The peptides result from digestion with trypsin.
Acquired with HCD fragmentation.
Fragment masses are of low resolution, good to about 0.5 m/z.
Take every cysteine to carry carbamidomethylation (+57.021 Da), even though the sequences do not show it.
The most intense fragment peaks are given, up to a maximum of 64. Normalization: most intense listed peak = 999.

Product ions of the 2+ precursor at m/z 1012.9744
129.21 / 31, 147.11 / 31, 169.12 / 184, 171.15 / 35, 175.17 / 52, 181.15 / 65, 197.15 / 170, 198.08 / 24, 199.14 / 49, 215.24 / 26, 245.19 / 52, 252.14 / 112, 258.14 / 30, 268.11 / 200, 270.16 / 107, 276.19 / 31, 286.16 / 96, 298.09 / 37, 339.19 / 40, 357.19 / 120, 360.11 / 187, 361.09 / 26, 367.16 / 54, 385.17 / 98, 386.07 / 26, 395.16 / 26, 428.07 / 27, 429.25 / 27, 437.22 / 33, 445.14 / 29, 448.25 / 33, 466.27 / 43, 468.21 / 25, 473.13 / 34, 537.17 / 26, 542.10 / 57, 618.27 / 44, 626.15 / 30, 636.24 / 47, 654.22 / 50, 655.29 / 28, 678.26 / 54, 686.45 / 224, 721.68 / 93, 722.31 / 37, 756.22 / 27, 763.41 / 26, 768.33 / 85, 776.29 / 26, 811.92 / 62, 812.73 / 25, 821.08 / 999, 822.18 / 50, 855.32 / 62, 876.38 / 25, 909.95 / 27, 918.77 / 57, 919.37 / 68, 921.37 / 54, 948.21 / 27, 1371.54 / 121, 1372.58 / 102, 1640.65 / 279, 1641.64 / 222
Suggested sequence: STPVPTAPTSACSPSFFDR, 0.99
Modified residues: only the fixed ones
Calculated mass: 2023.9309 Da
Explained intensity: 58%
Bonds covered: 8 of 18
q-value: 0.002
Precursor neutral mass: 2023.934 Da
Specificity: one end was not made by the enzyme
Identified fragments: 175.17 (y1 +R) | 437.22 (y3 +FD) | 768.33 (y6 +PSF) | 855.32 (y7 +S) | 1371.54 (y12) | 686.45 (y12^2) | 721.68 (y13^2 +A) | 1640.65 (y15 +PT) | 821.08 (y15^2) | 286.16 (b3 +STP) | 385.17 (b4 +V) | 171.15 (b2-18) | 268.11 (b3-18) | 367.16 (b4-18) | 636.24 (b7-18) | 921.37 (b10-18) | 258.14 (a3) | 357.19 (a4) | 386.07 (b4 iso1) | 1372.58 (y12 iso1) | 1641.64 (y15 iso1)